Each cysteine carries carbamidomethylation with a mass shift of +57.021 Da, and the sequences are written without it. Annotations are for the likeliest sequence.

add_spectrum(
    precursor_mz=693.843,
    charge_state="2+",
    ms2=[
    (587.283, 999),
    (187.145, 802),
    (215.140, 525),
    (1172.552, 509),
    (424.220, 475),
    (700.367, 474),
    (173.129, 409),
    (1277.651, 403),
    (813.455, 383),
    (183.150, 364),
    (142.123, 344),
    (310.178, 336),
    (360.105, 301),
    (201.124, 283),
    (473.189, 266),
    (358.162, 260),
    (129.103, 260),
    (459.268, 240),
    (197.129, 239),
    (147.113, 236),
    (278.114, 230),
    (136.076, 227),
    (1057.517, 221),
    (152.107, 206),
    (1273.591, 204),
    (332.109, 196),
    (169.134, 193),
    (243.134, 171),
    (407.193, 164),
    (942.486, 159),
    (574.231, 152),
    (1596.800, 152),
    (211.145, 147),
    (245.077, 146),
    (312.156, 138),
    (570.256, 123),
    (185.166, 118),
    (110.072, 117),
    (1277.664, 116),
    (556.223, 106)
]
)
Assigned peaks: 147.113 y1+ +K; 310.178 y2+ +Y; 424.220 y3+ +N; 587.283 y4+ +Y; 700.367 y5+ +I; 813.455 y6+ +L; 942.486 y7+ +E; 1057.517 y8+ +D; 1172.552 y9+ +D; 1273.591 y10+ +T; 215.140 b2+ +LT; 574.231 b5+ +DDE; 129.103 y1-H2O+; 407.193 y3-NH3+; 570.256 y4-NH3+; 197.129 b2-H2O+; 312.156 b3-H2O+; 556.223 b5-H2O+; 187.145 a2+; 243.134 int. EL; 245.077 int. DE; 278.114 int. YN; 332.109 int. TDD; 358.162 int. DEL; 360.105 int. DDE; 473.189 int. DDEL; 136.076 Y immonium
Shortlist:
1. LTDDELIYNYK - 0.99
Modifications: none; Explained intensity: 73%; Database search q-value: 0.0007; Protein's organism: Sordaria macrospora; Observed mass: 1385.671 Da

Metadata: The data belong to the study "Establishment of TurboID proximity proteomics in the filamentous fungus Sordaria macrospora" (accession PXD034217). organism=Sordaria macrospora. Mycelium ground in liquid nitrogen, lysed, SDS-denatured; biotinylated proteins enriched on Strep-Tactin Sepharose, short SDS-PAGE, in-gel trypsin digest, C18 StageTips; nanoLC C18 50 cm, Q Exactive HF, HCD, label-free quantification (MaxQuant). Sample conditions: material: mycelium; medium: Sordaria Westergaard's medium with 50 nM biotin and 40 mg/L arginine; time: 4 days growth; treatment: biotin boost 10 µM, 30 min; extract: biotin affinity purification (Strep-Tactin). The protease here was trypsin. What were the spectra measured on? Q Exactive HF. Note that fragments of known charge are reported as if singly charged.